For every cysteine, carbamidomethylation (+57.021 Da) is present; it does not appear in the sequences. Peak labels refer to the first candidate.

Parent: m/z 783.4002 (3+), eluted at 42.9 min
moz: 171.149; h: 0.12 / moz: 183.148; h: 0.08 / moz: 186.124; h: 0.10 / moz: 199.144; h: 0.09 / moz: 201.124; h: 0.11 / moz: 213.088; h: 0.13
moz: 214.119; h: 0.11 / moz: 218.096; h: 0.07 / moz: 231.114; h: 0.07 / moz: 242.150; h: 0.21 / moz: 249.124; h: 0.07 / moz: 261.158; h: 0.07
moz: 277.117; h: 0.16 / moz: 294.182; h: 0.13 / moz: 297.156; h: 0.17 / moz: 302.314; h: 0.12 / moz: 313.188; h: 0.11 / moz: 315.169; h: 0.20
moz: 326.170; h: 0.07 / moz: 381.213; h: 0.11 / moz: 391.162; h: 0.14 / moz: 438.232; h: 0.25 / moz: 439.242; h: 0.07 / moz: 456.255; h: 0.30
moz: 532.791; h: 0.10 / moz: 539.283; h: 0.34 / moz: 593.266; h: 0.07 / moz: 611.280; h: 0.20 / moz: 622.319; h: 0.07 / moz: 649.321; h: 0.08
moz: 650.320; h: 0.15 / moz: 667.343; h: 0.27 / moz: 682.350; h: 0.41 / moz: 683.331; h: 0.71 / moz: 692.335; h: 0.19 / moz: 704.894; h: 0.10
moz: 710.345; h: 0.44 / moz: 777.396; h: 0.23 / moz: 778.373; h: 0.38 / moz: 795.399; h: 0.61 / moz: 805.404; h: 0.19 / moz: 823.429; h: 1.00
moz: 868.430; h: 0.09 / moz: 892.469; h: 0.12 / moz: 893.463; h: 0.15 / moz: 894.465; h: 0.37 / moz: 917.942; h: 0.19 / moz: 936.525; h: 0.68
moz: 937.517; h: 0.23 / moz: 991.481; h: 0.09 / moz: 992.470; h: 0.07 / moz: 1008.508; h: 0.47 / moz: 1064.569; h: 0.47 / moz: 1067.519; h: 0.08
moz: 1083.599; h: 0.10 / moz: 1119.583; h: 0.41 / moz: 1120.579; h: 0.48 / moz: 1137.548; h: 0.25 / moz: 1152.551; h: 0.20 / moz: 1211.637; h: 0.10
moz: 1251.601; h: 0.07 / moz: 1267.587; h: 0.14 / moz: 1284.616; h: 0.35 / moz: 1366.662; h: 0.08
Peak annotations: {"823.429": "b8", "936.525": "b9", "795.399": "y7", "1064.569": "b10", "1008.508": "y9", "710.345": "b7", "682.350": "a7", "778.373": "y7-NH3", "894.465": "y8", "1284.616": "y11", "539.283": "y5", "667.343": "y6", "1137.548": "y10", "438.232": "y4", "777.396": "b14++", "242.150": "LQ internal", "611.280": "b6", "692.335": "b7-H2O", "277.117": "FE internal", "650.320": "y6-NH3", "391.162": "FEN internal", "1267.587": "y11-NH3", "294.182": "y2", "214.119": "NV internal", "381.213": "y3", "201.124": "TV internal", "186.124": "NV-CO internal", "1211.637": "b11", "532.791": "b10++", "991.481": "y9-NH3", "649.321": "y6-H2O", "249.124": "FE-CO internal", "593.266": "b6-H2O"}
Assignment: TGVDHTVILQFENVQQTGSFK
Assignment confidence: 0.99
Explained intensity: 63%
Bonds covered: 14 of 20
Protein match: Threonine dehydratase lateral transfer candidate (QR46_0980, A0A132NZ77)
Neutral mass: 2347.179 Da

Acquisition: Sample source (organism): Giardia duodenalis assemblage B. The peptides come from proteins digested with trypsin. Instrument: Q Exactive HF; fragmentation: HCD.